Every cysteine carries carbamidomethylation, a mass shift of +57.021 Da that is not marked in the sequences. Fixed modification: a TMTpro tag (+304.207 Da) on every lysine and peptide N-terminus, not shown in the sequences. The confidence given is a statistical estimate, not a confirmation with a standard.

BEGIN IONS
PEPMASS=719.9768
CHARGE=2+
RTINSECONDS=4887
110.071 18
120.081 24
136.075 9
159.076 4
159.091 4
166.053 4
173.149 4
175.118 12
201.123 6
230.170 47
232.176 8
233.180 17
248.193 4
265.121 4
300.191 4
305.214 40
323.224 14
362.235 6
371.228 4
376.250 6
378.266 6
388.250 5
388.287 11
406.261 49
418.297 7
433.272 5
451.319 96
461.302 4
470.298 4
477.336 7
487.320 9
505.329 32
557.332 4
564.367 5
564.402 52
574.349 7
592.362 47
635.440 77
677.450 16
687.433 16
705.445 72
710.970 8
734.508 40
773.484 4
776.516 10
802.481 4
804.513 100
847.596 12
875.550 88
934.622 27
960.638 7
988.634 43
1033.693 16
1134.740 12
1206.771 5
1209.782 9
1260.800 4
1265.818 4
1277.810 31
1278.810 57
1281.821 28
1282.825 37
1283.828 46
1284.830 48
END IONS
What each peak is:
451.32  y1 +K
564.40  y2 +I
635.44  y3 +A
734.51  y4 +V
847.60  y5 +L
934.62  y6 +S
1033.69  y7 +V
406.26  b1 +T
505.33  b2 +V
592.36  b3 +S
705.45  b4 +L
804.51  b5 +V
875.55  b6 +A
988.63  b7 +I
487.32  b2-H2O
574.35  b3-H2O
687.43  b4-H2O
378.27  a1
477.34  a2
564.37  a3
677.45  a4
776.52  a5
960.64  a7
710.97  prec-H2O 2+
201.12  internal SL
300.19  internal VSL
371.23  internal SLVA
305.21  whole tag
Best match: TVSLVAIK
Conf.: almost certain
Other candidates: nothing close
Modified residues: only the fixed ones
Calculated mass: 1437.9416 Da
Intensity explained: 63%
Precursor neutral mass: 1437.939 Da
Termini: one end was not made by the enzyme
Order not shown by the fragments: none

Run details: Derived from Homo sapiens. The proteins underwent trypsin digestion. MS2 spectra: HCD, acquired on Orbitrap Exploris 480.